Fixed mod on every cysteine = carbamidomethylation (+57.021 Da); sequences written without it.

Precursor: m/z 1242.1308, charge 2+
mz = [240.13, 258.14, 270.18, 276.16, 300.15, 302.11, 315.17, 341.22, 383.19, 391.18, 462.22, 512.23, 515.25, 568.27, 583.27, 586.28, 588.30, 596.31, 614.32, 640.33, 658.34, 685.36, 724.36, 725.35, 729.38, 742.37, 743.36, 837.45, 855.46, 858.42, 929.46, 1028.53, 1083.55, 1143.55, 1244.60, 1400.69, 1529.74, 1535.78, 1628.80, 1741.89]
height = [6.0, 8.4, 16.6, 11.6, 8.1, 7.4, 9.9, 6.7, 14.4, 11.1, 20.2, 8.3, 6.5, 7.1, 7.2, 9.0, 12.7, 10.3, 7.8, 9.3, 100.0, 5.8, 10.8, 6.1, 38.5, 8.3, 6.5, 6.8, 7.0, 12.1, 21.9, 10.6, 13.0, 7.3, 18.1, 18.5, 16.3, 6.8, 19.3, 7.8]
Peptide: GVLADGTQIVEGVTDVAEAPVADEK - secure, 99%
Monoisotopic mass: 2482.2439 Da | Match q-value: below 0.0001 | Protein's organism: Caenorhabditis elegans
Peak annotations: y2-18 258.14, b3 270.18, y2 276.16, internal LAD 300.15, b4 341.22, internal PVAD 383.19, y3 391.18, y4 462.22, internal PVADE 512.23, b7-18 596.31, b7 614.32, y6-18 640.33, y6 658.34, b8-18 724.36, b8-17 725.35, y7 729.38, b8 742.37, b9-18 837.45, b9 855.46, y8 858.42, y9 929.46, y10 1028.53, y11 1143.55, y12 1244.60, y14 1400.69, y15 1529.74, y16 1628.80, y17 1741.89

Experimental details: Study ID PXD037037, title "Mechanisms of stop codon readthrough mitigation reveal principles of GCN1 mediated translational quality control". Species listed for the study: Caenorhabditis elegans and Homo sapiens. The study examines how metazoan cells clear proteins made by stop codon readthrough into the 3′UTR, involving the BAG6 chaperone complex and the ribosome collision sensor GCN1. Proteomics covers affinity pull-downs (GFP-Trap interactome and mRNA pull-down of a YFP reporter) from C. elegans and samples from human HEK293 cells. Proteins were cut into peptides with trypsin. The peptide ions were fragmented by HCD; the mass spectrometer was Q Exactive HF.